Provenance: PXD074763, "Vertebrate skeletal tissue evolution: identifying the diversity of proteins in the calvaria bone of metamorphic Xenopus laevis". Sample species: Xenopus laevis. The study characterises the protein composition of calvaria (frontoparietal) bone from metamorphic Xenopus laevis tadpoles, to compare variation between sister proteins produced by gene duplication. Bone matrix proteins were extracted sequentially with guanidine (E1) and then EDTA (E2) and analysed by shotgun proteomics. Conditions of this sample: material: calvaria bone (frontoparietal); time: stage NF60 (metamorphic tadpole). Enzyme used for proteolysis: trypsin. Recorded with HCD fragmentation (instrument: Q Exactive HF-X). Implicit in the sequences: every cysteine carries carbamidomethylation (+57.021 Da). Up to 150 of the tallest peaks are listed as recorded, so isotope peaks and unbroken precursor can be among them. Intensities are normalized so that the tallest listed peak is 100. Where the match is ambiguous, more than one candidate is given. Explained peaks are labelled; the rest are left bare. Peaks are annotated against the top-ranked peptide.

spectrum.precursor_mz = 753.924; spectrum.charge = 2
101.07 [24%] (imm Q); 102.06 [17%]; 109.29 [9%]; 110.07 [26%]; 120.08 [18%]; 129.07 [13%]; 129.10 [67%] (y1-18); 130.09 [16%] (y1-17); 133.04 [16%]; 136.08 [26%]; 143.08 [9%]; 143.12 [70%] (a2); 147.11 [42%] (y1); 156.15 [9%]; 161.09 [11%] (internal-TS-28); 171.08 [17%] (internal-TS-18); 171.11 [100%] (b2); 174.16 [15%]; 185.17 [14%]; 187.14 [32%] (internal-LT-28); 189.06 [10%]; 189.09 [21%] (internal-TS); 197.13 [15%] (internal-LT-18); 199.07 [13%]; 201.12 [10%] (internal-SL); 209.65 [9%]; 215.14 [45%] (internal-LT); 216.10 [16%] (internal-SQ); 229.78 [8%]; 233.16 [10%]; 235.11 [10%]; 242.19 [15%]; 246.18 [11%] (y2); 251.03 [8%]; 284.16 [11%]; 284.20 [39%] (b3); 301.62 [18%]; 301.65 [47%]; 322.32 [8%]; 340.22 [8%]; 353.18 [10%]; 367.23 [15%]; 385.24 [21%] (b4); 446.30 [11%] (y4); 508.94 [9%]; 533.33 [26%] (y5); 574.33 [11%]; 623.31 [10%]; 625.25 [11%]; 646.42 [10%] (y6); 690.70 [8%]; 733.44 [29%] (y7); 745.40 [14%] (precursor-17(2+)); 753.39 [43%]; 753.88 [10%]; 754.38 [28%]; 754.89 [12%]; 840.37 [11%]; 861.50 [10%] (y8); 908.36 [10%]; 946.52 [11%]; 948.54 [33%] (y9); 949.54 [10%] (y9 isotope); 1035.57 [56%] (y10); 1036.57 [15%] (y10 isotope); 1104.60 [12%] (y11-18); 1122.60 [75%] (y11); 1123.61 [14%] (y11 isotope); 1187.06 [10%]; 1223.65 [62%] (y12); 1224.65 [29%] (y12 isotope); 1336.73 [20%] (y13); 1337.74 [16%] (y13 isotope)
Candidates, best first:
1) AVLTSSSQSLSSIVK (0.99)
Modifications: none
Matched intensity: 64%
Cleavages seen: 12 of 14
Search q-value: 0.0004
Observed mass: 1505.833 Da
Order not fixed by the main ion series: A1-V2, S12-I13